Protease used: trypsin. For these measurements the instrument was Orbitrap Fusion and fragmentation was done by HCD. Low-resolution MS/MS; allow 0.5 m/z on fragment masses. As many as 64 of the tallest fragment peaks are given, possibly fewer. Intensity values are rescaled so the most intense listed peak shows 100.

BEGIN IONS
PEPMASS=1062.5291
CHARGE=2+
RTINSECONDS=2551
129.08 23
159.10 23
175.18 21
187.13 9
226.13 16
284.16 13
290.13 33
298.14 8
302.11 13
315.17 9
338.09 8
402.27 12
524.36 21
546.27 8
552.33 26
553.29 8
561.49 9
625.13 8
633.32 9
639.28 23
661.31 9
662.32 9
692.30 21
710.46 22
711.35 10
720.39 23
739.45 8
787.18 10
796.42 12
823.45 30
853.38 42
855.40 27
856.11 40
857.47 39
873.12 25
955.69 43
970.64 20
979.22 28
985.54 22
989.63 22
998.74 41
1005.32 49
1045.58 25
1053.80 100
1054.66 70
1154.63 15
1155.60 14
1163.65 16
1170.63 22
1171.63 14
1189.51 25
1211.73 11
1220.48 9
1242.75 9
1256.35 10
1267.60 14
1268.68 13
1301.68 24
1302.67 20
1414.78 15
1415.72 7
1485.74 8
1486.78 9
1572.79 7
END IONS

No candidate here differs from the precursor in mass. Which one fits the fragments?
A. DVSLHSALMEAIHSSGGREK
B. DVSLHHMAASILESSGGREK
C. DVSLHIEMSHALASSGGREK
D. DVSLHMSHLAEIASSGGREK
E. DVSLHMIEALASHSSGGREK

Select A (DVSLHSALMEAIHSSGGREK).

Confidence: secure
Fragment ions:
- 546.27: y5
- 633.32: y6
- 720.39: y7
- 857.47: y8
- 970.64: y9
- 1170.63: y11
- 1301.68: y12
- 1414.78: y13
- 1485.74: y14
- 1572.79: y15
- 787.18: y15²⁺
- 855.40: y16²⁺
- 955.69: y18²⁺
- 1005.32: y19²⁺
- 302.11: b3
- 552.33: b5
- 639.28: b6
- 710.46: b7
- 823.45: b8
- 1154.63: b11
- 1267.60: b12
- 989.63: b19²⁺
- 129.08: y1-H2O
- 284.16: b3-H2O
- 692.30: b7-H2O
- 187.13: a2
- 524.36: a5
- 1053.80: precursor-H2O²⁺
- 553.29: b5 iso1
- 711.35: b7 iso1
- 1171.63: y11 iso1
- 1268.68: b12 iso1
- 1302.67: y12 iso1
- 1415.72: y13 iso1
- 1486.78: y14 iso1